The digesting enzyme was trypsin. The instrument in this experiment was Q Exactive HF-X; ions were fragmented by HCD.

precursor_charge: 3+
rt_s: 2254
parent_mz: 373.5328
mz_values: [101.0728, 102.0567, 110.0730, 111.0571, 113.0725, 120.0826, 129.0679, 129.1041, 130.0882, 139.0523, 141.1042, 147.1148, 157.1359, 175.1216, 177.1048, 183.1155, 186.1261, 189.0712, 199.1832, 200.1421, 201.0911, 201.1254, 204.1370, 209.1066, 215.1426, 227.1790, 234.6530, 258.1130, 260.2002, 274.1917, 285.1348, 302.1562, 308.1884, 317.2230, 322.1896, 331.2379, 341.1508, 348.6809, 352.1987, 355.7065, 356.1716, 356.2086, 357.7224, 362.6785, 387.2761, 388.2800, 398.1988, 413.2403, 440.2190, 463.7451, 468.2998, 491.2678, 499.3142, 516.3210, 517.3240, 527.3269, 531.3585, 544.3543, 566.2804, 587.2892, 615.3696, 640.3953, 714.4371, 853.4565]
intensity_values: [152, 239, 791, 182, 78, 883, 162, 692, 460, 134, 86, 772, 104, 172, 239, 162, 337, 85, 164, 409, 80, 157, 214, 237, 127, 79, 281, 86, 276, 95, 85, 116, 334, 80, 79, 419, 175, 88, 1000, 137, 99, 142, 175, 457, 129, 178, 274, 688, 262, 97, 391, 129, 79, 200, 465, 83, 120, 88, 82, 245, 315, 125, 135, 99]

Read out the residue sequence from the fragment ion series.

The precursor has m/z 373.5328 and charge 3+, which gives a neutral mass of 1117.577 Da.

y-ion ladder, read starting at the C-terminus, from H2O plus a proton (19.018):
y1 147.1148: +128.0970 = K
y2 260.2002: +113.0854 = L/I
y3 331.2379: +71.0377 = A
y4 468.2998: +137.0619 = H
y5 615.3696: +147.0698 = F
y6 714.4371: +99.0675 = V
Whole peptide (MH+) minus the last y ion: 404.15 = a gap, left open

Reading, N- to C-terminus: [gap 404.15]VFHALK (unresolved stretches are given as masses). Leu and Ile weigh the same, so both are written L.

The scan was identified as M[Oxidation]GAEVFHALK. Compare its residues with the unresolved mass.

M[Oxidation]GAE weighs 404.137, for the gap of 404.15.
Its calculated mass is 1117.559 Da, and the precursor gives 1117.577.

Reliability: high
Assigned peaks: 352.1987 [p-64^3] | 120.0826 [F immonium] | 110.0730 [H immonium] | 147.1148 [y1] | 129.1041 [y1-18] | 413.2403 [y7-18^2] | 130.0882 [y1-17] | 331.2379 [y3] | 468.2998 [y4] | 308.1884 [y5^2] | 615.3696 [y5] | 234.6530 [y4^2] | 260.2002 [y2] | 440.2190 [b5-64] | 587.2892 [b6-64] | 102.0567 [E immonium] | 357.7224 [y6^2] | 341.1508 [b4-64] | 714.4371 [y6] | 258.1130 [int(GAE)] | 322.1896 [int(HAL)]